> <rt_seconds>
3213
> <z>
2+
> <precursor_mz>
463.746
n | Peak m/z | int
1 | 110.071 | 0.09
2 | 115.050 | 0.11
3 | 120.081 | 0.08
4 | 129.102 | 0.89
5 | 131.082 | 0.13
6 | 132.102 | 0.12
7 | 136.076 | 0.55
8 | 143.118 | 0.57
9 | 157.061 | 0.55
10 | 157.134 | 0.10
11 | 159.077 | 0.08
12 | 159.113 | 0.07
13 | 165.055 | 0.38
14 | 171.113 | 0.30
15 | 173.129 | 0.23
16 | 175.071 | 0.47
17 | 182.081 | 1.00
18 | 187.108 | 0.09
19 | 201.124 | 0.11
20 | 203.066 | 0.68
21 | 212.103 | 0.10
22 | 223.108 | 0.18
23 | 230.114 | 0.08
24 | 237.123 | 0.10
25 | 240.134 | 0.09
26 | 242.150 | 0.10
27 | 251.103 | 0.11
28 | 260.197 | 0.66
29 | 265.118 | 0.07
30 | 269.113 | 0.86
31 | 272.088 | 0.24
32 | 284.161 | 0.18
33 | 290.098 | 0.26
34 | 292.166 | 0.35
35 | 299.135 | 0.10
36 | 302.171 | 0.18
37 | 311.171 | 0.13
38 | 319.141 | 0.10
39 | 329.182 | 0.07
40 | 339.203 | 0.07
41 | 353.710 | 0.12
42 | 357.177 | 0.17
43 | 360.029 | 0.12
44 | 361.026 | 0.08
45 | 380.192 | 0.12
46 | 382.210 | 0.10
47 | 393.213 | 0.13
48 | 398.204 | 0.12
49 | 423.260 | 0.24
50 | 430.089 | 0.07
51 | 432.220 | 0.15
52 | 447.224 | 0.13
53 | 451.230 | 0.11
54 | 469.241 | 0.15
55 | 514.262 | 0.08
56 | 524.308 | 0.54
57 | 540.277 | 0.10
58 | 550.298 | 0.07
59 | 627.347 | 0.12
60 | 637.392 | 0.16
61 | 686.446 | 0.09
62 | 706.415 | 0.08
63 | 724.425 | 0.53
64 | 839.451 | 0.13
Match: SDSLTYKL (confidence 0.99)
Matched intensity: 37%; From protein: Rab3 GTPase-activating protein catalytic subunit (RAB3GAP1, Q15042); Position in protein: 453-460; Observed mass: 925.477 Da
Annotation: y(1) = 132.102, immonium Y = 136.076, a(2) = 175.071, b(2) = 203.066, y(2) = 260.197, b(3)-H2O = 272.088, int. SLT-H2O = 284.161, b(3) = 290.098, int. SLT = 302.171, y(6)-H2O++ = 353.710, int. TYK = 393.213, y(3) = 423.260, y(4) = 524.308, y(5) = 637.392, y(6)-H2O = 706.415, y(6) = 724.425, y(7) = 839.451

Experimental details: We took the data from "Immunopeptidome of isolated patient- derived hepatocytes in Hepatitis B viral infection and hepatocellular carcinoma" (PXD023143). The sample was taken from Homo sapiens. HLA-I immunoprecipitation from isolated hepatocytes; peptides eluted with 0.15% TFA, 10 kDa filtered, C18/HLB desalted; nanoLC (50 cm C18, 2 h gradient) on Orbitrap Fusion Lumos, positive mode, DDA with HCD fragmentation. Sample details: extract: HLA-I bound peptides (immunoprecipitation). Enzyme field: none; sample not digested. The mass spectrometer used was Orbitrap Fusion Lumos, with HCD as the fragmentation method.